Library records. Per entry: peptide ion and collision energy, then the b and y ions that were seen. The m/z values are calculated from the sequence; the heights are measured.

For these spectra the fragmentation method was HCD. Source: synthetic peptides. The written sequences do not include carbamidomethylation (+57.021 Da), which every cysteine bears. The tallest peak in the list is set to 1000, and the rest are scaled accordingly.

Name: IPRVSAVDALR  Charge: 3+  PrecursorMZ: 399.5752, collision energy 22
(175.119,10) y1
(237.637,10) y4++
(287.171,30) y5++
(288.203,30) y2
(312.695,20) b6++
(359.240,80) y3
(362.229,20) b7++
(419.743,20) b8++
(474.267,300) y4
(493.791,30) y9++
(542.317,1000) y10++
(553.346,20) b5
(573.336,40) y5
(624.383,180) b6
(723.451,20) b7

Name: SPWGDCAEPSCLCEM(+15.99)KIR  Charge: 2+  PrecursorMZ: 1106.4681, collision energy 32
(175.119,283) y1
(185.092,250) b2
(288.203,83) y2
(371.171,183) b3
(416.298,100) y3
(428.193,117) b4
(543.220,217) b5
(563.333,50) y4
(655.307,100) y10++
(692.376,67) y5
(703.250,67) b6
(774.288,167) b7
(835.362,67) y13++
(852.407,133) y6
(903.330,350) b8
(921.386,100) y15++
(965.491,33) y7
(1014.426,100) y16++
(1062.952,117) y17++
(1125.521,50) y8
(1212.553,67) y9
(1309.606,1000) y10
(1438.649,150) y11
(1509.686,100) y12
(1784.743,50) y14
(1841.765,67) y15

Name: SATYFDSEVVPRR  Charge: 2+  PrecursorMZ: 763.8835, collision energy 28
(159.076,40) b2
(175.119,210) y1
(260.124,120) b3
(421.746,1000) y7++
(423.187,50) b4
(428.273,230) y3
(479.259,20) y8++
(527.341,70) y4
(552.793,60) y9++
(570.256,30) b5
(626.410,110) y5
(634.325,110) y10++
(684.849,170) y11++
(685.283,50) b6
(720.367,40) y12++
(842.484,300) y7
(901.357,20) b8
(957.511,110) y8
(1000.426,40) b9
(1099.494,10) b10
(1104.580,80) y9
(1267.643,10) y10
(1352.648,90) b12

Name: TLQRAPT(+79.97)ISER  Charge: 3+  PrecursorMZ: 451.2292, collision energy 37
(175.119,1000) y1
(215.139,470) b2
(304.162,80) y2
(391.194,400) y3
(499.299,190) b4
(504.278,380) y4
(570.336,70) b5

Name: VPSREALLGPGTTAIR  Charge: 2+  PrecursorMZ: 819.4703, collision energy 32
(175.119,1000) y1
(197.128,118) b2
(288.203,97) y2
(440.262,183) b4
(462.269,118) b9++
(539.306,86) b11++
(569.304,86) b5
(640.341,97) b6
(677.894,97) y13++
(715.410,344) y7
(721.410,215) y14++
(753.425,258) b7
(769.936,387) y15++
(772.431,925) y8
(866.509,365) b8
(885.515,505) y9
(923.531,237) b9
(998.599,269) y10
(1069.636,355) y11
(1077.605,86) b11
(1178.653,86) b12
(1198.679,409) y12
(1279.700,108) b13
(1350.738,204) b14
(1463.822,280) b15

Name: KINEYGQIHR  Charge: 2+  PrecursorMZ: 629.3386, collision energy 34
(175.119,357) y1
(242.186,112) b2
(312.178,163) y2
(356.229,41) b3
(387.206,20) y6++
(425.262,82) y3
(485.272,41) b4
(508.749,122) y8++
(553.320,61) y4
(565.291,51) y9++
(610.342,398) y5
(648.335,20) b5
(773.405,490) y6
(833.415,31) b7
(902.448,265) y7
(946.499,20) b8
(1016.491,1000) y8
(1083.558,41) b9
(1129.575,306) y9

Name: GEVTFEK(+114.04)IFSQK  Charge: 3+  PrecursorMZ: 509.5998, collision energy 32
(147.113,180) y1
(187.071,490) b2
(255.140,20) y4++
(275.171,90) y2
(286.140,110) b3
(362.203,480) y3
(387.187,50) b4
(432.751,40) y6++
(497.272,60) y7++
(509.272,1000) y4
(570.806,260) y8++
(621.330,190) y9++
(622.356,370) y5
(864.494,200) y6
(905.436,60) b7
(993.536,300) y7
(1140.605,160) y8
(1241.652,40) y9

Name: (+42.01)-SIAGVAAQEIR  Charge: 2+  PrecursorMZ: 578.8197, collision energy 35
(175.119,210) y1
(243.134,350) b2
(288.203,170) y2
(314.171,530) b3
(371.193,660) b4
(417.246,50) y3
(470.261,140) b5
(541.298,50) b6
(545.304,150) y4
(616.341,430) y5
(687.378,920) y6
(786.447,200) y7
(843.468,1000) y8
(914.505,390) y9

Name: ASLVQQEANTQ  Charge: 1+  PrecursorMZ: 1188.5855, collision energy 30
(147.076,153) y1
(159.076,28) b2
(248.124,292) y2
(272.160,681) b3
(362.167,153) y3
(371.229,1000) b4
(433.204,97) y4
(499.287,528) b5
(562.247,125) y5
(627.346,514) b6
(690.305,208) y6
(756.389,653) b7
(818.364,139) y7
(827.426,319) b8
(917.432,14) y8
(941.469,111) b9
(1042.516,167) b10

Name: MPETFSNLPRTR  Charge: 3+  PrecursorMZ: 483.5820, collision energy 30
(175.119,40) y1
(229.101,20) b2
(358.143,40) b3
(422.243,70) y7++
(495.778,160) y8++
(529.320,40) y4
(546.301,660) y9++
(610.823,670) y10++
(659.349,1000) y11++
(843.480,10) y7

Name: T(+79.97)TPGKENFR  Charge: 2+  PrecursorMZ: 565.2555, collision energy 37
(175.119,100) y1
(283.069,50) b2
(322.187,40) y2
(347.188,60) y5++
(375.698,90) y6++
(424.225,1000) y7++
(436.230,180) y3
(565.273,400) y4
(693.368,200) y5
(750.389,720) y6
(847.442,580) y7

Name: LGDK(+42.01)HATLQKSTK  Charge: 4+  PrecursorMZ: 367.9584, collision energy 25
(147.113,40) y1
(171.113,20) b2
(232.147,10) y4++
(248.160,20) y2
(286.140,30) b3
(297.156,30) b5++
(335.193,90) y3
(352.719,20) y6++
(383.198,40) b7++
(395.231,170) y10+++
(403.243,30) y7++
(433.574,100) y11+++
(438.761,60) y8++
(439.740,10) b8++
(452.581,1000) y12+++
(463.287,70) y4
(507.291,100) y9++
(591.346,60) y5
(592.343,70) y10++
(704.430,30) y6
(765.389,30) b7
(805.478,10) y7

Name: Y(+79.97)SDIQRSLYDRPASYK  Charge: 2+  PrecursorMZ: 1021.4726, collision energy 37
(147.113,60) y1
(310.176,100) y2
(331.069,240) b2
(397.208,90) y3
(446.096,60) b3
(559.180,30) b4
(565.298,340) y5
(678.357,140) y11++
(721.399,760) y6
(739.327,180) b11++
(742.386,160) y12++
(798.928,1000) y13++
(823.372,80) b13++
(836.426,110) y7
(843.340,120) b6
(856.442,100) y14++
(866.888,80) b14++
(899.958,80) y15++
(930.372,50) b7
(948.420,250) b15++
(999.489,160) y8
(1043.456,50) b8
(1112.573,100) y9
(1199.605,280) y10
(1206.519,110) b9
(1321.546,490) b10